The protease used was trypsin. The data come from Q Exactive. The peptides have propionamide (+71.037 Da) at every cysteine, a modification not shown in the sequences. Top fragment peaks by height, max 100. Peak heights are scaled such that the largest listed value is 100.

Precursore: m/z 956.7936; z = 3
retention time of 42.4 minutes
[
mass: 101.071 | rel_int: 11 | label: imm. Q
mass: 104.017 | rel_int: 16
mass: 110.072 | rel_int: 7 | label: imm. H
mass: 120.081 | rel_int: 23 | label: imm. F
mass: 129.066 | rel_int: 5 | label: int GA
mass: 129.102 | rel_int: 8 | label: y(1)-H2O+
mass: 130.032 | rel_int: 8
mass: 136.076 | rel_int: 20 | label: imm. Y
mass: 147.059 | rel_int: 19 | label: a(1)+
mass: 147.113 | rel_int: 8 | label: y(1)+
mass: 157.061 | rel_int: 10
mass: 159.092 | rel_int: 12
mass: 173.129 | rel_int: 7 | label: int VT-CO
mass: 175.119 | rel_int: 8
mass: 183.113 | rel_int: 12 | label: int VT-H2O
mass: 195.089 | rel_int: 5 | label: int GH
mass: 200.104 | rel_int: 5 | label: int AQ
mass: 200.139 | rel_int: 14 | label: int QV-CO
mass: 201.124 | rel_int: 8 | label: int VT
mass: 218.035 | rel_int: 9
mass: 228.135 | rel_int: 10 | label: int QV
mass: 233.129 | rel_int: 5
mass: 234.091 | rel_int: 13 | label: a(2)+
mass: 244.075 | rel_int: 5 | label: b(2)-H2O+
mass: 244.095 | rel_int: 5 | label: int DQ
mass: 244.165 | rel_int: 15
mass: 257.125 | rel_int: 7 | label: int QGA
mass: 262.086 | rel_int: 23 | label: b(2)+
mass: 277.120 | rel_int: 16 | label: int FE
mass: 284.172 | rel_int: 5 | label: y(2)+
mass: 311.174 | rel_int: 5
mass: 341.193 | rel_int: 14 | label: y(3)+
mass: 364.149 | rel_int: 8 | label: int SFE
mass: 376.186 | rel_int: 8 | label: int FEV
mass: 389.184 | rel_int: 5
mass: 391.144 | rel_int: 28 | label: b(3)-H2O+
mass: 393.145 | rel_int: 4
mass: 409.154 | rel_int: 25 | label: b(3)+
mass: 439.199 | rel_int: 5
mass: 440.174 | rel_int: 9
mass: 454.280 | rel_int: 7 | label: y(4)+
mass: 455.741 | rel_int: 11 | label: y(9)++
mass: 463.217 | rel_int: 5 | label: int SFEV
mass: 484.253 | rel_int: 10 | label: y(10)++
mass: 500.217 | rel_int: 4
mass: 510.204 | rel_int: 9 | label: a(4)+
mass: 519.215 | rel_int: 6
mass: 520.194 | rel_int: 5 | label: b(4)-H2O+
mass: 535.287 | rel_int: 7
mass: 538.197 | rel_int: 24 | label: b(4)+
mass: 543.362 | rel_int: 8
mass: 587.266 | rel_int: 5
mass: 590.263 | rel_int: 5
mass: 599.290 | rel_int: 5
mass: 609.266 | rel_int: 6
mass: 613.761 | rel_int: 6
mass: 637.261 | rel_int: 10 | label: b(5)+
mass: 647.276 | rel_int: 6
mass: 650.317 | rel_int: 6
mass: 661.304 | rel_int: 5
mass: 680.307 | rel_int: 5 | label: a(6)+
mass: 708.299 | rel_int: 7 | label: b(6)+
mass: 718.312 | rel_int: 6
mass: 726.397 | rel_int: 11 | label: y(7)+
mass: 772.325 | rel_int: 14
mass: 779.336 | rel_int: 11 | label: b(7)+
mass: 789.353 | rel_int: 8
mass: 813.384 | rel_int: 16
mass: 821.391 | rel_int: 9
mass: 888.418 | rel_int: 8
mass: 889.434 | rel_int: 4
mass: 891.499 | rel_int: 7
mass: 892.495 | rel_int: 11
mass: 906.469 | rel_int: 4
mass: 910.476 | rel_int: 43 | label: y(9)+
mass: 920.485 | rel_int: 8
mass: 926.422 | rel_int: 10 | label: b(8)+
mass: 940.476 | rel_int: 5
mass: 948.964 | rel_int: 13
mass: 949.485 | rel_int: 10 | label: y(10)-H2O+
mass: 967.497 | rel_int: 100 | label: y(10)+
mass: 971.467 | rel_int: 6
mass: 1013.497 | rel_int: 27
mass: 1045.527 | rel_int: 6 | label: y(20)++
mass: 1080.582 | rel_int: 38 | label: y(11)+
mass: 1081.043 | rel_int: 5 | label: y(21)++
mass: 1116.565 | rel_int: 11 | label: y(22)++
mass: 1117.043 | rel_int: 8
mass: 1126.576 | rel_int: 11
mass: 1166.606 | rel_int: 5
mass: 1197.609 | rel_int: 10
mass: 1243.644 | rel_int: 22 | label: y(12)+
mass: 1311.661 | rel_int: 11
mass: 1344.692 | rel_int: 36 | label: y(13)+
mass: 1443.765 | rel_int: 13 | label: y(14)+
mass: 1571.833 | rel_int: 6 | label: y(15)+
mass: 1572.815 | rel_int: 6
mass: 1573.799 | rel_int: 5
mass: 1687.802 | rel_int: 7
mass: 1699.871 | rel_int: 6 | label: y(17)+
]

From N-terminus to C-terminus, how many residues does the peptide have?
Residue count: 27.

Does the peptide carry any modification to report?
No.

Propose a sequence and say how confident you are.
1. CSFEVAAFDQGAQVTYLGPSGSQIGHK 99%

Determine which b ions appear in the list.
b2, b3, b4, b5, b6, b7 and b8.